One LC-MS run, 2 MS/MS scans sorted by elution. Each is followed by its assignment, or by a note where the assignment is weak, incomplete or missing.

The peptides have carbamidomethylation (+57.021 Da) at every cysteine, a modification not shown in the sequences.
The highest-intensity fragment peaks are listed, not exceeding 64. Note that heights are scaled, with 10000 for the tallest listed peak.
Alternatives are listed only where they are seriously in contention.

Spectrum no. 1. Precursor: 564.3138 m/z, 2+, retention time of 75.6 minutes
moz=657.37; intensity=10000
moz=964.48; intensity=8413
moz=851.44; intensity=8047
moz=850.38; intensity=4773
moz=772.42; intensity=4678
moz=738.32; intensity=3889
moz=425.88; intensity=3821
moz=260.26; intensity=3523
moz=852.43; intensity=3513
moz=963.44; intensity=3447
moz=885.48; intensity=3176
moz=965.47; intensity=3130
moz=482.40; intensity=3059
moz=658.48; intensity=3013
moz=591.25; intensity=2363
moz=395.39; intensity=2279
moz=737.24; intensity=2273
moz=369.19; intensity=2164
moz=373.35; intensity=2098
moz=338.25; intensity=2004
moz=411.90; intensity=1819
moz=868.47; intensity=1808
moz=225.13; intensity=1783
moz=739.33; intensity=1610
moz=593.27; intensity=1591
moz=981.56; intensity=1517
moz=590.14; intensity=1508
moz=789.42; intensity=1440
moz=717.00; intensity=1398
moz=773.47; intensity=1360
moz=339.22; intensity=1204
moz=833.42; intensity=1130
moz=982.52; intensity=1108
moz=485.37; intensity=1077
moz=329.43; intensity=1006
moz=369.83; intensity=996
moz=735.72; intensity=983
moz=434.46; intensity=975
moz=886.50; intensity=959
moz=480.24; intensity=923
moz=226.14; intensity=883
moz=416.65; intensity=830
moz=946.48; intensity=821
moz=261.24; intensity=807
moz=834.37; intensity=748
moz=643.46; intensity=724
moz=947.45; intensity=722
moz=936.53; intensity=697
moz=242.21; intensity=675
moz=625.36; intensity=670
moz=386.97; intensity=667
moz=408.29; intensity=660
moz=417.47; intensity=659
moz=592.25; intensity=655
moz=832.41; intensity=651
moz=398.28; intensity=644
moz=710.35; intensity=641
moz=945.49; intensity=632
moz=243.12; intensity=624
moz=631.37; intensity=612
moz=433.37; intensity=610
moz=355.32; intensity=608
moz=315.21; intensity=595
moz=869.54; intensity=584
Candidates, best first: no peptide assigned

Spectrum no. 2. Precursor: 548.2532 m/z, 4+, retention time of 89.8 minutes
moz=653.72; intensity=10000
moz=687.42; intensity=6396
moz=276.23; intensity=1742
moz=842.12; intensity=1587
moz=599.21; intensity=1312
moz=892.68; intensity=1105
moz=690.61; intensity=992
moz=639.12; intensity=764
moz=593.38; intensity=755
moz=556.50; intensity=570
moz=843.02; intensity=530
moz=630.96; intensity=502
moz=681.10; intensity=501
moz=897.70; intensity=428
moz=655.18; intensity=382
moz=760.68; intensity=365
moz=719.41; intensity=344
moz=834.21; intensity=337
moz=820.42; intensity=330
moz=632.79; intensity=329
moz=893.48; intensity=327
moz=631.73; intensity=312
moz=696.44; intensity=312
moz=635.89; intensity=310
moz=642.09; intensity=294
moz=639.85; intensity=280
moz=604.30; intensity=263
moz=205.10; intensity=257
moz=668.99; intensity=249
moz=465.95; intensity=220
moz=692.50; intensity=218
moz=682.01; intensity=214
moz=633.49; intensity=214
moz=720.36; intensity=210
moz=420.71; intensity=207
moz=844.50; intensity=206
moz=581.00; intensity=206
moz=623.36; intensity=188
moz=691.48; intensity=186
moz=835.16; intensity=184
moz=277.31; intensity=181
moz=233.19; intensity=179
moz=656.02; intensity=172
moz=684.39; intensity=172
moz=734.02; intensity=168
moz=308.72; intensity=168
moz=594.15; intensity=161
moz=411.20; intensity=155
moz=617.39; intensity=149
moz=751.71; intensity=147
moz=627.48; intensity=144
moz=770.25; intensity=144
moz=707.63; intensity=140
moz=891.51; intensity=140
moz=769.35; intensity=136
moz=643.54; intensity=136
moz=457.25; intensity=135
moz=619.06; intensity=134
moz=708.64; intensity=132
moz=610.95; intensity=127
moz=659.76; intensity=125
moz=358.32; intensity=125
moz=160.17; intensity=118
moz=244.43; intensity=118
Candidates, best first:
1. MTYQEAMDRYGIDKPDTR, probability 90%
Modified residues: none
Monoisotopic mass: 2188.9881 Da
Backbone bonds with an ion: 4 of 17
Species: Bdellovibrio bacteriovorus
Peak labels:
- 205.10: a2
- 276.23: y2
- 599.21: y15 3+ or y5-NH3
- 653.72: y16 3+
- 687.42: y17 3+
- 844.50: y7

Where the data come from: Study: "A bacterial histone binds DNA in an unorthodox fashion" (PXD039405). Experimental condition: organism: Bdellovibrio bacteriovorus; material: cells; extract: sucrose gradient top fraction (soluble cytosolic proteins); method: LTQ Orbitrap Velos, CID, 120 min stepped gradient. Proteins were subjected to digestion with trypsin. Precursor fragmentation: CID. Fragment masses are of low resolution, good to about 0.5 m/z.